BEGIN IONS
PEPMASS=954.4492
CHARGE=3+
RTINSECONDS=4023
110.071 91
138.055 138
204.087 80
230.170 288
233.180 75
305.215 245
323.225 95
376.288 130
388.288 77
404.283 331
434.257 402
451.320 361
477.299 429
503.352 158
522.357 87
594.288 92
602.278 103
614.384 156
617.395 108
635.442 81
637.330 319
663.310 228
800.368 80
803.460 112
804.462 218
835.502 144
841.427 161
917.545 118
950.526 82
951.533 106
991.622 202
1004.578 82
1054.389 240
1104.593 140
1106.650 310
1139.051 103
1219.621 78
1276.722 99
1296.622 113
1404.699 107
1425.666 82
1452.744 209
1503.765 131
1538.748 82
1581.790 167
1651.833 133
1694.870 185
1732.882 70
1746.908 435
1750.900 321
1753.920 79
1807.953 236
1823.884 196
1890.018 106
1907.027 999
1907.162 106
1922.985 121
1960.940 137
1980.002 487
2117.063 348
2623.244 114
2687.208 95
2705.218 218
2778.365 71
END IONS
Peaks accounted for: y1 at 451.320 | y2 at 522.357 | y3 at 635.442 | y6 at 991.622 | y7 at 1106.650 | y10 at 1452.744 | y11 at 1581.790 | y12 at 1694.870 | y13 at 1807.953 | y14 at 1922.985 | y15 at 1980.002 | y16 at 2117.063 | y17(2+) at 1139.051 | b1 at 434.257 | b6 at 1054.389 | imm(H) at 110.071 | whole tag at 305.215
Candidate peptides:
1) (+304.21)-EC(+47.98)C(+57.02)HGDLLEC(+57.02)ADDRAELAK(+304.21), probability 90%
Molecular formula: C103[13C]14H191N29[15N]4O43S3
Error: -1.0 ppm
Intensity explained: 33%
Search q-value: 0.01
From protein: Albumin (Alb, P02770)
Location: 268-286
Taxon: Rattus norvegicus
Order not fixed by the main ion series: C10-D12, R14-E16

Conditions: The sample was prepared from Rattus norvegicus. Proteins were subjected to digestion with trypsin. Run on Q Exactive HF.